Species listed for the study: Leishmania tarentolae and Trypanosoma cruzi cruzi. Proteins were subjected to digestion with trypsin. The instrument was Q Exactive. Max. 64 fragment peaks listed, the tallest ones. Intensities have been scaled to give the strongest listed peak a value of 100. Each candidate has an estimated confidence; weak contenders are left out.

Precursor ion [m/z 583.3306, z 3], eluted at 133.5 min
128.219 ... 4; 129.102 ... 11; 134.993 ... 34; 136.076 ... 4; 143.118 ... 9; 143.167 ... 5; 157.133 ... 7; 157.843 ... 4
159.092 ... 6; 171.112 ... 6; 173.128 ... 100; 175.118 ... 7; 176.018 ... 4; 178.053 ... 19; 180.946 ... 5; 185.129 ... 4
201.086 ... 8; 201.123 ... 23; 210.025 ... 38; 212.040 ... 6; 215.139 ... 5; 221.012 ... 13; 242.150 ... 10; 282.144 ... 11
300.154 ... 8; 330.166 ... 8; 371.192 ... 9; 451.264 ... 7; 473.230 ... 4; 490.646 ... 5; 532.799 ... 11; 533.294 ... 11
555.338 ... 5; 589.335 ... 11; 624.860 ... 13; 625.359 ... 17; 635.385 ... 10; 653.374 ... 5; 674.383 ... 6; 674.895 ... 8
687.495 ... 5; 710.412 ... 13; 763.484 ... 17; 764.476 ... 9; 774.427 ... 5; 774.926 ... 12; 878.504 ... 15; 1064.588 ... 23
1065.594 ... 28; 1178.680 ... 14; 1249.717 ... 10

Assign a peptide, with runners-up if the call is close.
SLEAVAIWDKALLYR
Assignment confidence: 99%

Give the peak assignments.
a2 173.128
y8 M+1 1065.594
b2 201.123
y8 1064.588
y10^2+ M+1 625.359
y6 763.484
y7 878.504
y10^2+ 624.860
y9^2+ 589.335
y8^2+ 532.799
internal-EAV-H2O 282.144
y5 635.385
internal-AVA 242.150
internal-EAVA 371.192
internal-AV-CO 143.118
internal-EA 201.086
internal-EAV 300.154
b3 330.166
y3 451.264
internal-AI-CO 157.133
y1 175.118
internal-AV 171.112
y11^2+ 674.383
imm. W 159.092
y13^2+ 774.427
imm. Y 136.076
internal-AI 185.129

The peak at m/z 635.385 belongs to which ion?
It is y5 at m/z 635.385: the last 5 residues (ALLYR), charge 1+.

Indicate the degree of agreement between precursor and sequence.
The theoretical m/z is 583.3296, which gives an error of +1.8 ppm.

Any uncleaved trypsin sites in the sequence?
1 missed: after K10.

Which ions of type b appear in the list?
b2 and b3.